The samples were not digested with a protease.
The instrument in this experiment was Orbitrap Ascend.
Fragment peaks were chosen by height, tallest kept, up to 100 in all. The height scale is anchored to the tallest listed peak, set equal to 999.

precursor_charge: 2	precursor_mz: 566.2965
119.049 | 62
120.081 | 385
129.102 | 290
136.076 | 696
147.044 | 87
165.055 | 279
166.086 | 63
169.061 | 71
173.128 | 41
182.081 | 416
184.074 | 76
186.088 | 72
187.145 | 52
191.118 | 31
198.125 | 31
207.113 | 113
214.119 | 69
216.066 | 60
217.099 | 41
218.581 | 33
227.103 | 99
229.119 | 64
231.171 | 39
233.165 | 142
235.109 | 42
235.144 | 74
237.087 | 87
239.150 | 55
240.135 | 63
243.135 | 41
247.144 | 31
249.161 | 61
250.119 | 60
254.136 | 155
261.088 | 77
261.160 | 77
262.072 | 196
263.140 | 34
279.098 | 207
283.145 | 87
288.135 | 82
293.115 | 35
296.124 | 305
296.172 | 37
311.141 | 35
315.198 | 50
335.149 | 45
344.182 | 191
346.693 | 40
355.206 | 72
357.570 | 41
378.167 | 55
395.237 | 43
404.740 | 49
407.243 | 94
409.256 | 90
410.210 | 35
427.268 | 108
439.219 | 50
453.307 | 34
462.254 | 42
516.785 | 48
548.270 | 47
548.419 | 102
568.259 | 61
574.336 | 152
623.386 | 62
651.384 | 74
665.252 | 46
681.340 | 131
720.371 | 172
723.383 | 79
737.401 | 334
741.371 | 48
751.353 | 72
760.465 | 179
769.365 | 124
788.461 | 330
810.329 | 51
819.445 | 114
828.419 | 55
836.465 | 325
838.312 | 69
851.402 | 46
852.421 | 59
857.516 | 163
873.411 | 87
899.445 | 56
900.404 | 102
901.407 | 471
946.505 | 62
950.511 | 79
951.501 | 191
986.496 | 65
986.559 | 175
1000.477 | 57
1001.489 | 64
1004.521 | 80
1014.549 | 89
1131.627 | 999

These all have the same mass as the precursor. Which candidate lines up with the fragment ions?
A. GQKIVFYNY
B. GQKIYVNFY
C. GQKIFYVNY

It's C: GQKIFYVNY.

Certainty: high
Annotation:
  182.081 y1
  296.124 y2
  946.505 y7
  186.088 b2
  427.268 b4
  574.336 b5
  737.401 b6
  836.465 b7
  950.511 b8
  279.098 y2-NH3
  378.167 y3-NH3
  169.061 b2-NH3
  296.172 b3-H2O
  409.256 b4-H2O
  720.371 b6-NH3
  819.445 b7-NH3
  410.210 int. FYV
  120.081 imm F
  136.076 imm Y